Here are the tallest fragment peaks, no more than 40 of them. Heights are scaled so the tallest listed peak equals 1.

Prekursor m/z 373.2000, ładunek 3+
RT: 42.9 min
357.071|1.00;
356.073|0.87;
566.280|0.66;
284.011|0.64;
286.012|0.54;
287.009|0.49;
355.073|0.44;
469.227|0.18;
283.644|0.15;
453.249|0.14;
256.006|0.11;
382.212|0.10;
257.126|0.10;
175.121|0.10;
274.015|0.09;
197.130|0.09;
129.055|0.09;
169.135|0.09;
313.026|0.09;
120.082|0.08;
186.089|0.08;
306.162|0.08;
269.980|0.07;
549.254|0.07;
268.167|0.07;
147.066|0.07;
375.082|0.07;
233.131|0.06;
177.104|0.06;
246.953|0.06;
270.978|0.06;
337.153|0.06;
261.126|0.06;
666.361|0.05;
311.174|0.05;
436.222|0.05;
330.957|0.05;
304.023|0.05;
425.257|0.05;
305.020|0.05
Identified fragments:
566.280: y4
469.227: y3
283.644: y4++
453.249: b5
257.126: b3
175.121: y1
186.089: b2
306.162: y2
549.254: y4-NH3
268.167: internal-APV
337.153: b4-NH3
436.222: b5-NH3
425.257: a5
First choice: GQAPVVPYMR
How sure: strong
Theoretical neutral mass: 1116.5750 Da
Mass error: +2.8 ppm
Share of listed intensity explained: 24%
Cleavages seen: 7 of 9
Measured neutral mass: 1116.578 Da
Stretches of unproven order: G1-Q2, P4-V5

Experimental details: Species sampled: Homo sapiens. The proteins were cleaved with trypsin. Fragmentation was done with HCD.